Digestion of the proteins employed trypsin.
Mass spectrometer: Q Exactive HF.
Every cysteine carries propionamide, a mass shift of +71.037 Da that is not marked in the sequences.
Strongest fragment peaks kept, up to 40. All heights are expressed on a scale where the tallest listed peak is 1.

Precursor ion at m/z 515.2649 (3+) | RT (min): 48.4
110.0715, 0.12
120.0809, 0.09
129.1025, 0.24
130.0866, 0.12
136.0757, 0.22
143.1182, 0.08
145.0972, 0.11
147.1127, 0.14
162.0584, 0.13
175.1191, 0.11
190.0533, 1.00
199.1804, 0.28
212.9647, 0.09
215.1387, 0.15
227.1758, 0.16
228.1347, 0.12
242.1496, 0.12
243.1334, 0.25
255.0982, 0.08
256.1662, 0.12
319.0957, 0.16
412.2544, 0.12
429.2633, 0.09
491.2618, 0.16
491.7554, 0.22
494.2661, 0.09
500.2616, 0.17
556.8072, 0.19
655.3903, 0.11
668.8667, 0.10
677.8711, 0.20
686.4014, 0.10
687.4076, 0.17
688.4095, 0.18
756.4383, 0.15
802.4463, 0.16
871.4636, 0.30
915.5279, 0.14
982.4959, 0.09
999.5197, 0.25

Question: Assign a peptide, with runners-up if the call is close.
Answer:
1. (+42.01)-M(+15.99)ELIQDTSRPPAK - almost certain, 99%

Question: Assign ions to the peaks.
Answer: 147.1127 y1, 412.2544 y4, 655.3903 y6, 756.4383 y7, 871.4636 y8, 999.5197 y9, 500.2616 y9²⁺, 556.8072 y10²⁺, 677.8711 y12²⁺, 190.0533 b1, 319.0957 b2, 129.1025 y1-H2O, 130.0866 y1-NH3, 982.4959 y9-NH3, 491.2618 y9-H2O²⁺, 491.7554 y9-NH3²⁺, 668.8667 y12-H2O²⁺, 255.0982 b2-CH4SO, 162.0584 a1, 199.1804 int LI-CO, 215.1387 int EL-CO, 227.1758 int LI, 242.1496 int IQ, 243.1334 int EL

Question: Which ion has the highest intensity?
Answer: The m/z 190.0533 peak is b1, meaning the first residue (M), charge 1+.

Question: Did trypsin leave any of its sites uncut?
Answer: No.

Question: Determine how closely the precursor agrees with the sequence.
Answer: Theory gives m/z 515.2643; the error is then +1.1 ppm.